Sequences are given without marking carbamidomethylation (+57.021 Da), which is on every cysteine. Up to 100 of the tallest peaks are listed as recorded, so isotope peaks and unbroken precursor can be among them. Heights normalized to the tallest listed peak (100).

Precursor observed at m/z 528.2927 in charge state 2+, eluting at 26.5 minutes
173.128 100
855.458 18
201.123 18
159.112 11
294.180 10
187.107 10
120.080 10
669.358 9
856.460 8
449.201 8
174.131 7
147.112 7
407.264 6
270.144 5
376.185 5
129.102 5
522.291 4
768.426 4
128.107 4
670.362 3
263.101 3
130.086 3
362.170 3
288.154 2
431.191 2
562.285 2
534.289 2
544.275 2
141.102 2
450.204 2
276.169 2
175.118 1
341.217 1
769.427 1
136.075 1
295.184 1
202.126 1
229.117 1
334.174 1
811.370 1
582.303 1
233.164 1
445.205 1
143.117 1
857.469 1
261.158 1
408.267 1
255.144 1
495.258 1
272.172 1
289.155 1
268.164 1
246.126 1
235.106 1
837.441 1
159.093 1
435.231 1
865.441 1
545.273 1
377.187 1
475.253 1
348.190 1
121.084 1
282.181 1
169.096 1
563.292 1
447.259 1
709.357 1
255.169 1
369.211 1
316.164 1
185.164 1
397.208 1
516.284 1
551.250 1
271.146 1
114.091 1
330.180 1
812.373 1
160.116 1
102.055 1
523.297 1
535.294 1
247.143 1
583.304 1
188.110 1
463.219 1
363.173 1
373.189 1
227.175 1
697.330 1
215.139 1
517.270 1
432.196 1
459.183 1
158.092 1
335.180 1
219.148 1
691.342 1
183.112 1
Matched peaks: y1 at 147.112, y2 at 294.180, y3 at 407.264, y4 at 522.291, y5 at 669.358, y6 at 768.426, y7 at 855.458, b2 at 201.123, b3 at 288.154, b5 at 534.289, y1-H2O at 129.102, y1-NH3 at 130.086, y2-H2O at 276.169, y7-H2O at 837.441, b2-H2O at 183.112, b3-H2O at 270.144, b4-H2O at 369.211, b5-H2O at 516.284, a2 at 173.128, int. SV-CO at 159.112, int. SV-H2O at 169.096, int. SV at 187.107, int. VF-CO at 219.148, int. DL at 229.117, int. LF-CO at 233.164, int. FD-CO at 235.106, int. VF at 247.143, int. LF at 261.158, int. FD at 263.101, int. SVF-H2O at 316.164, int. SVF at 334.174, int. VFD at 362.170, int. FDL at 376.185, int. LSVF at 447.259, int. SVFD at 449.201, int. VFDL at 475.253, immonium F at 120.080, immonium F isotope at 121.084, int. SV-CO isotope at 160.116, a2 isotope at 174.131, int. SV isotope at 188.110, b2 isotope at 202.126, b3-H2O isotope at 271.146, b3 isotope at 289.155, y2 isotope at 295.184, int. SVF isotope at 335.180, int. VFD isotope at 363.173, int. FDL isotope at 377.187, y3 isotope at 408.267, int. SVFD isotope at 450.204, y4 isotope at 523.297, b5 isotope at 535.294, y5 isotope at 670.362, y6 isotope at 769.427, y7 isotope at 856.460, y7 2nd isotope at 857.469
Putative IDs:
1) SLSVFDLFK	99%
Mods: none
Calculated mass: 1054.5699 Da
Bonds covered: 7 of 8
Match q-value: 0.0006

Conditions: For digestion, trypsin was used. Acquisition: HCD on Q Exactive HF.